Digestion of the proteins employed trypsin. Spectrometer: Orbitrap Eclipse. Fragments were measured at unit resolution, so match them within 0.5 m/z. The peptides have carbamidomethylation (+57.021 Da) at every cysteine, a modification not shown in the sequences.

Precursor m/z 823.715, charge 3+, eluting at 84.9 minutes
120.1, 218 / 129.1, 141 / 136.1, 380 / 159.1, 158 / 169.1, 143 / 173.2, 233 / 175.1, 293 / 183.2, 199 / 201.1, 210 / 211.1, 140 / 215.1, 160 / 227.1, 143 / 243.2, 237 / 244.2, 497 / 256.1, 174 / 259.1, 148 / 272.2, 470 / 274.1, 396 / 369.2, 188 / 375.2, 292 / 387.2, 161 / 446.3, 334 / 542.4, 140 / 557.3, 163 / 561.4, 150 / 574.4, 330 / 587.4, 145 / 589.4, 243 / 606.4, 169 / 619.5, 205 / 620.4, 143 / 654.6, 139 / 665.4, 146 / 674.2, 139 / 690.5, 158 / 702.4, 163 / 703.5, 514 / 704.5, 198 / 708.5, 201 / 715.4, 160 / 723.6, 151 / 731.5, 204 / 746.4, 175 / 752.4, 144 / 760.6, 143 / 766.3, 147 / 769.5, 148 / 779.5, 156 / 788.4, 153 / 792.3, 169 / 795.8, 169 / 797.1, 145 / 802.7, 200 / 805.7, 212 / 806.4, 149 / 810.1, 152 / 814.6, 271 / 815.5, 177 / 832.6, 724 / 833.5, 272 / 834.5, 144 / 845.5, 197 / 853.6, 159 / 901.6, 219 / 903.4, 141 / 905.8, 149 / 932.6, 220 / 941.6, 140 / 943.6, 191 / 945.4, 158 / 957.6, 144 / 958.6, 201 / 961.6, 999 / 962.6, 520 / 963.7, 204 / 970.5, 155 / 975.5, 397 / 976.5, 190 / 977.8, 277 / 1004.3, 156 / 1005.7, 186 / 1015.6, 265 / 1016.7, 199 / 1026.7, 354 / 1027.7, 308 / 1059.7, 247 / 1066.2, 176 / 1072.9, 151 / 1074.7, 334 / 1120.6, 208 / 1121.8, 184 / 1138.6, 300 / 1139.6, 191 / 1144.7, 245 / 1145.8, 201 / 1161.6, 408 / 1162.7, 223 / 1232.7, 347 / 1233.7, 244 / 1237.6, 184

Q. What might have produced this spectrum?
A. DGTLSQEEDYVASLEEEQATVR
How sure: 0.98
Could also be: -

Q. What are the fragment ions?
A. 136.1 (imm Y), 173.2 (b2), 175.1 (y1), 256.1 (b3-H2O), 274.1 (b3), 369.2 (b4-H2O), 375.2 (y3), 387.2 (b4), 446.3 (y4), 557.3 (y5-NH3), 574.4 (y5), 619.5 (b11(2+)), 703.5 (y6), 704.5 (y6+i), 805.7 (y14(2+)), 832.6 (y7), 833.5 (y7+i), 961.6 (y8), 962.6 (y8+i), 975.5 (b9), 976.5 (b9+i), 1074.7 (y9), 1138.6 (b10), 1139.6 (b10+i), 1144.7 (y10-NH3), 1145.8 (y10-NH3+i), 1161.6 (y10), 1162.7 (y10+i), 1232.7 (y11), 1233.7 (y11+i), 1237.6 (b11)

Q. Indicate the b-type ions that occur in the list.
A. b2, b3, b4, b9, b10 and b11.

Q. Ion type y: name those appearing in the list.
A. y1, y3, y4, y5, y6, y7, y8, y9, y10, y11 and y14.

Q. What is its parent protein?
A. Uncharacterized protein (TGME49_269290, S8GIN8), residues 175 to 196.